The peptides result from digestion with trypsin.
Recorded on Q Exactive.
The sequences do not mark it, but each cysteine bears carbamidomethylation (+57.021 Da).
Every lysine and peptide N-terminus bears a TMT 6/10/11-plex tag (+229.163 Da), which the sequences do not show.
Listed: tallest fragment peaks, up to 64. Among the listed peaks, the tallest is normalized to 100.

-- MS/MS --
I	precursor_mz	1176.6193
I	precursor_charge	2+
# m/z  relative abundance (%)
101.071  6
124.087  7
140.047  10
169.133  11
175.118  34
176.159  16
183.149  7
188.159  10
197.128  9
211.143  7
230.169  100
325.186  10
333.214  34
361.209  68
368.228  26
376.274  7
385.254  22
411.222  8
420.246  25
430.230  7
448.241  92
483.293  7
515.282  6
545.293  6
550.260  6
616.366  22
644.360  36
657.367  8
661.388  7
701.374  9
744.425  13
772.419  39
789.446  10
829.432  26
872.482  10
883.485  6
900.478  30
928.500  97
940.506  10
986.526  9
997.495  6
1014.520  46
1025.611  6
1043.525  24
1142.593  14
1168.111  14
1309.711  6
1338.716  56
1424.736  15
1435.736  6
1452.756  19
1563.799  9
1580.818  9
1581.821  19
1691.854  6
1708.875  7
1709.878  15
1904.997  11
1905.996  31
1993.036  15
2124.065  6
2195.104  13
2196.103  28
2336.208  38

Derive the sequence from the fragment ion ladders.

The neutral mass of the precursor (m/z 1176.6193, 2+) is 2351.224 Da.

y series from the C-terminal end, starting value H2O + H+ (19.018):
y1 175.118: +156.100 = R
y3 385.254: +210.136 = a gap, perhaps L/I + P
y 701.374: +316.120 = a gap, perhaps C(+57.02) + R
y 829.432: +128.058 = a gap, perhaps Q, or A + G
y 928.500: +99.068 = V
y 1043.525: +115.025 = D
y 1142.593: +99.068 = V
y 1338.716: +196.123 = a gap, perhaps P + V
y 1452.756: +114.040 = N
y 1904.997: +452.241 = a gap, left open
Beyond the last y ion, up to the whole peptide (MH+): 447.23 = a gap, perhaps A + M(+15.99), or M + S, after taking off the terminal +229.16

b series, N-terminal end first, starting from the mass of a proton (1.007):
b1 361.209: +360.202 = M with the terminal +229.16
b2 448.241: +87.032 = S
b3 545.293: +97.052 = P
b4 644.360: +99.067 = V
b5 772.419: +128.059 = Q
b6 900.478: +128.059 = Q
b7 1014.520: +114.042 = N
b 1309.711: +295.191 = a gap, left open
b 1424.736: +115.025 = D
b 1580.818: +156.082 = a gap, perhaps R, or G + V
b 1708.875: +128.057 = a gap, perhaps Q, or A + G

Joining the ladders at b 1580.818 and y 829.432: 57.01 = G
Joining the ladders at b 1580.818 and y 701.374: 71.05 = A
Joining the ladders at b 1708.875 and y 701.374: 57.01 = G
Joining the ladders at b 1708.875 and y 385.254: 259.11 = a gap, perhaps C(+57.02) + V, or M + Q

Putting the steps together: MSPVQQN(196.123 Da)VDVGAG(259.11 Da)(210.136 Da)R. This is not a full sequence.

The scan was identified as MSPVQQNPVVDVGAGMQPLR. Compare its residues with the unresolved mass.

The gap of 196.123 is PV, calculated 196.121.
The gap of 259.11 is MQ, calculated 259.099.
The gap of 210.136 is PL, calculated 210.137.
Calculated mass 2351.229 Da; observed 2351.224 Da.

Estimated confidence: secure
Marked peaks:
- y1, 175.118
- y3, 385.254
- y6, 701.374
- y8, 829.432
- y9, 928.500
- y10, 1043.525
- y11, 1142.593
- y13, 1338.716
- y14, 1452.756
- y18, 1904.997
- b1, 361.209
- b2, 448.241
- b3, 545.293
- b4, 644.360
- b5, 772.419
- b6, 900.478
- b7, 1014.520
- b10, 1309.711
- b11, 1424.736
- b13, 1580.818
- b15, 1708.875
- y3-NH3, 368.228
- y14-NH3, 1435.736
- b2-H2O, 430.230
- b7-NH3, 997.495
- b13-NH3, 1563.799
- b15-NH3, 1691.854
- a1, 333.214
- a2, 420.246
- a4, 616.366
- a5, 744.425
- a6, 872.482
- a7, 986.526
- prec-NH3^2, 1168.111
- internal PV-CO, 169.133
- internal PL-CO, 183.149
- internal PV, 197.128
- internal PL, 211.143
- internal PVQ, 325.186
- internal PVVD, 411.222
- imm(Q), 101.071
- tag ion, 230.169